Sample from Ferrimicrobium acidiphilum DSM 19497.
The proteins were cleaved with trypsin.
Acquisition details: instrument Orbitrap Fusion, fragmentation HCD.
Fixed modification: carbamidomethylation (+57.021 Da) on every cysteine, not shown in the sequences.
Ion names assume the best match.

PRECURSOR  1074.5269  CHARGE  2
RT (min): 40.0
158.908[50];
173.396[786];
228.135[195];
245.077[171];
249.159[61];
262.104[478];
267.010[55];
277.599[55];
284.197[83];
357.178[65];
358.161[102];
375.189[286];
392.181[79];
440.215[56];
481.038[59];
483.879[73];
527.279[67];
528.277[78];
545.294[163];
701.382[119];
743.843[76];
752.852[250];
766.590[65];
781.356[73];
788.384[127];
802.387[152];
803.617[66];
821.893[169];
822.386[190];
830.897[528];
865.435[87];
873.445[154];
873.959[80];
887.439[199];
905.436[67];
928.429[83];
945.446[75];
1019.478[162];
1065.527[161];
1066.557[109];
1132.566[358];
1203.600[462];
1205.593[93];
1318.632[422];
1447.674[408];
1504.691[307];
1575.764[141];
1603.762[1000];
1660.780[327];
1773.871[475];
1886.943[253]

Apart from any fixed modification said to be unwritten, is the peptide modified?
The answer is no.

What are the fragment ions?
{"262.104": "y2 +NE", "375.189": "y3 +I", "545.294": "y5 +GL", "701.382": "y7 +GV", "945.446": "y9 +DE", "392.181": "b3 +LYD", "905.436": "b7", "1019.478": "b8 +N", "1132.566": "b9 +L", "1203.600": "b10 +A", "1318.632": "b11 +D", "1447.674": "b12 +E", "1504.691": "b13 +G", "752.852": "b13++", "1603.762": "b14 +V", "802.387": "b14++", "1660.780": "b15 +G", "830.897": "b15++", "1773.871": "b16 +L", "887.439": "b16++", "1886.943": "b17 +I", "245.077": "y2-NH3", "357.178": "y3-H2O", "358.161": "y3-NH3", "527.279": "y5-H2O", "928.429": "y9-NH3", "743.843": "b13-H2O++", "821.893": "b15-H2O++", "822.386": "b15-NH3++", "249.159": "a2", "1575.764": "a14", "1065.527": "p-H2O++", "228.135": "internal NL", "284.197": "internal GLI"}

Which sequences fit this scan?
LYDELRDNLADEGVGLINE - confident